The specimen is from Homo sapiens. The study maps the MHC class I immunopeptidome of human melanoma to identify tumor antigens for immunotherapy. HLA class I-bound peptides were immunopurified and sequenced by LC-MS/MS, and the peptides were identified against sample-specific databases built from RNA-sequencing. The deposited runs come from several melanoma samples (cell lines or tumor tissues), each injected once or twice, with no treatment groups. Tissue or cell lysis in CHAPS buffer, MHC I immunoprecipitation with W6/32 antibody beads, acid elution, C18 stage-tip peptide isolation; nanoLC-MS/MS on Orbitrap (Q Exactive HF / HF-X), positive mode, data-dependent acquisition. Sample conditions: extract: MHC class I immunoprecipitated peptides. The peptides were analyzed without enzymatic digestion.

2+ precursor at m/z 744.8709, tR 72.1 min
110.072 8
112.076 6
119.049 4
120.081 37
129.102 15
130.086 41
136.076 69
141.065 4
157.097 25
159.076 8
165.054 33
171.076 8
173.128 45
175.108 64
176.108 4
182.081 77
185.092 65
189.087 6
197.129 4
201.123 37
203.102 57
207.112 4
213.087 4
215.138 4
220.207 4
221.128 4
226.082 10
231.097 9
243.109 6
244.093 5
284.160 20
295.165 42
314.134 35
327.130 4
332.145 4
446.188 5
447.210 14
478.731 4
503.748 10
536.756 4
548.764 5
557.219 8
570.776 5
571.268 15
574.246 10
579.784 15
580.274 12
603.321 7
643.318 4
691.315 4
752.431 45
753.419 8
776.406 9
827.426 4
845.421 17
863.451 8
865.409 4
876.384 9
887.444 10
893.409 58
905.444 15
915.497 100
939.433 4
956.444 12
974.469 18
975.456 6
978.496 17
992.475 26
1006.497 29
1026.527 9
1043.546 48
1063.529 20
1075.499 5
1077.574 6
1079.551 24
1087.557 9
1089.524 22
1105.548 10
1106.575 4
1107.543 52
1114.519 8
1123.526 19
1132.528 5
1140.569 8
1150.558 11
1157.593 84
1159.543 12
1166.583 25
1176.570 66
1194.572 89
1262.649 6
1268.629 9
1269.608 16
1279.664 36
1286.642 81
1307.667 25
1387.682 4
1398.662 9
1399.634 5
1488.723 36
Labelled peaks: y1 182.081 | y2 295.165 | y6 752.431 | y7 915.497 | y8 1043.546 | y9 1157.593 | y10 1286.642 | y11 1387.682 | b2 203.102 | b3 332.145 | b4 446.188 | b5 574.246 | b7 893.409 | b7^2+ 447.210 | b8 1006.497 | b8^2+ 503.748 | b9 1107.543 | b10 1194.572 | b11 1307.667 | y8-NH3 1026.527 | y9-NH3 1140.569 | y10-H2O 1268.629 | y10-NH3 1269.608 | b2-H2O 185.092 | b3-H2O 314.134 | b5-NH3 557.219 | b7-NH3 876.384 | b9-H2O 1089.524 | b10-H2O 1176.570 | a2 175.108 | a8 978.496 | a9 1079.551 | a10 1166.583 | a11 1279.664 | p 1488.723 | int(TS-H2O) 171.076 | int(SL-CO) 173.128 | int(TS) 189.087 | int(LT-H2O) 197.129 | int(SL) 201.123 | int(TE-H2O) 213.087 | int(LT) 215.138 | int(EN-H2O) 226.082 | int(TE) 231.097 | int(NQ) 243.109 | int(EN) 244.093 | imm(Y) 136.076
Candidate peptides:
- TTENQYRLTSLY (confident, 99%)
Formula: C65H101N17O23 | Calculated monoisotopic mass: 1487.7256 Da | Precursor error: +1.1 ppm | Explained intensity: 72% | Backbone bonds with an ion: 11 of 11 | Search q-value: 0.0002 | From protein: Mitotic spindle assembly checkpoint protein MAD1 (MAD1L1, Q9Y6D9) | Taxon: Homo sapiens | Precursor neutral mass: 1487.727 Da | Order not shown by the fragments: none